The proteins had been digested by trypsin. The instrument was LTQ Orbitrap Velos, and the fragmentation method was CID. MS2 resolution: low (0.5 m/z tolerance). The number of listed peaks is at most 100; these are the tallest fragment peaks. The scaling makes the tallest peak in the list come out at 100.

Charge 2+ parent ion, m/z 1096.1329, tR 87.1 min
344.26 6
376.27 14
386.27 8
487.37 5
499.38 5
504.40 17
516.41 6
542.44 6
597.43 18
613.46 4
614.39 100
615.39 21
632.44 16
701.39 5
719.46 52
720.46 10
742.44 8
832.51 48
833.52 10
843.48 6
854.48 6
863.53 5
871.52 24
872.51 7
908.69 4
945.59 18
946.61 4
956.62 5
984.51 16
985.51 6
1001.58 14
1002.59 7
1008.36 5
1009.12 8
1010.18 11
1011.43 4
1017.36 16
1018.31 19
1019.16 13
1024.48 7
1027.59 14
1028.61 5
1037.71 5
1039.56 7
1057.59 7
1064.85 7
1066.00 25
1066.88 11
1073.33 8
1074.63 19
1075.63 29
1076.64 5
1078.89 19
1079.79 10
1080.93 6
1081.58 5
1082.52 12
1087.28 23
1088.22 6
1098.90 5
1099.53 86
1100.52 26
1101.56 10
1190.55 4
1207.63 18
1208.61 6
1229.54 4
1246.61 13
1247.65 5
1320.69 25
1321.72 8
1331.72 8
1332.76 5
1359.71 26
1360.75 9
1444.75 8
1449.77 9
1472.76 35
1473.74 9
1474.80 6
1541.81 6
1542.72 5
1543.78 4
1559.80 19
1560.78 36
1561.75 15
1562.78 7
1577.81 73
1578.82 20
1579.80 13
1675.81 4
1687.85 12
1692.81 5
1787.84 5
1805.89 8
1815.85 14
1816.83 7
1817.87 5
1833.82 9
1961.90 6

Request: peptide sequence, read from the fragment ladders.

Precursor m/z = 1096.1329, charge = 2+, neutral mass = 2190.251 Da.

y ladder from the C-terminus, baseline water + proton = 19.018:
y1 376.27: +357.25 = K(+229.16)
y2 504.40: +128.13 = Q
y3 632.44: +128.04 = Q
y4 719.46: +87.02 = S
y5 832.51: +113.05 = L/I
y6 945.59: +113.08 = L/I
y8 1207.63: +262.04 = a gap that could be D + F, or D + M(+15.99), or M + M, or V + Y
y9 1320.69: +113.06 = L/I
y10 1449.77: +129.08 = E
y11 1577.81: +128.04 = Q
y12 1692.81: +115.00 = D
y13 1805.89: +113.08 = L/I
Last y ion to whole peptide (MH+): 385.37 = R with the terminal +229.16

b series | from N-terminus | start H+ (1.007):
b1 386.27: +385.26 = R with the terminal +229.16
b2 499.38: +113.11 = L/I
b3 614.39: +115.01 = D
b4 742.44: +128.05 = Q
b5 871.52: +129.08 = E
b6 984.51: +112.99 = L/I
b7 1099.53: +115.02 = D
b8 1246.61: +147.08 = F
b9 1359.71: +113.10 = L/I
b10 1472.76: +113.05 = L/I
b11 1559.80: +87.04 = S
b12 1687.85: +128.05 = Q
b13 1815.85: +128.00 = Q
Remaining mass between the last b ion and MH+ - H2O: 357.40 = K(+229.16)

We match the spectrum to (+229.16)-RLDQELDFILSQQK(+229.16), calculated mass 2190.241 Da. The steps do not tell L from I, so the letters chosen there are not shown by the ladders.

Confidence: 99%
Annotated peaks:
y1	376.27
b1	386.27
y2-NH3	487.37
b2	499.38
y2	504.40
b3-NH3	597.43
b3	614.39
b3 M+1	615.39
y3	632.44
y4-H2O	701.39
y4	719.46
y4 M+1	720.46
b4	742.44
y5	832.51
y5 M+1	833.52
a5	843.48
b5-NH3	854.48
b5	871.52
b5 M+1	872.51
y6	945.59
y6 M+1	946.61
a6	956.62
b6	984.51
b6 M+1	985.51
y7-H2O	1074.63
y7-NH3	1075.63
y7-NH3 M+1	1076.64
b7-H2O	1081.58
b7-NH3	1082.52
parent-H2O^2+	1087.28
b7	1099.53
b7 M+1	1100.52
y8-NH3	1190.55
y8	1207.63
y8 M+1	1208.61
b8-NH3	1229.54
b8	1246.61
b8 M+1	1247.65
y9	1320.69
y9 M+1	1321.72
a9	1331.72
b9	1359.71
b9 M+1	1360.75
a10	1444.75
y10	1449.77
b10	1472.76
b10 M+1	1473.74
b11-H2O	1541.81
b11	1559.80
y11-NH3	1560.78
y11-NH3 M+1	1561.75
y11	1577.81
y11 M+1	1578.82
y12-NH3	1675.81
b12	1687.85
y12	1692.81
y13-H2O	1787.84
y13	1805.89
b13	1815.85
b13 M+1	1816.83